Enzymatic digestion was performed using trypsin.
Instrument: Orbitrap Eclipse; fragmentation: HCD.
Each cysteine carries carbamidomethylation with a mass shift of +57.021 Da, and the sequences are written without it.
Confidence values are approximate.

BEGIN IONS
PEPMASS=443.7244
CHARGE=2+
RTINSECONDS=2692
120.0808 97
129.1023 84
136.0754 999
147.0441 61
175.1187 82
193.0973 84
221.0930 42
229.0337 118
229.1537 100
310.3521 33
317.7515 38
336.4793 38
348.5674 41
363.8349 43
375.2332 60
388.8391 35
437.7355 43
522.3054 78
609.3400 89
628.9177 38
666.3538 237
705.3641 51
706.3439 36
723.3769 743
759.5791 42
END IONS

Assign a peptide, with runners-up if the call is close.
YGGSFLSR
Certainty: 0.99
Could also be: none found

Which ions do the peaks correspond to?
175.12 y1, 375.23 y3, 522.31 y4, 609.34 y5, 666.35 y6, 723.38 y7, 221.09 b2, 705.36 y7-H2O, 706.34 y7-NH3, 193.10 a2, 120.08 immonium F, 136.08 immonium Y

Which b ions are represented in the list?
b2.

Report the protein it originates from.
IQ motif and SEC7 domain-containing protein 2 (IQSEC2, Q5JU85), residues 341 to 348.

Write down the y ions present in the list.
y1, y3, y4, y5, y6 and y7.

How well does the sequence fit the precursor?
The error is -0.2 ppm relative to the theoretical m/z of 443.7245.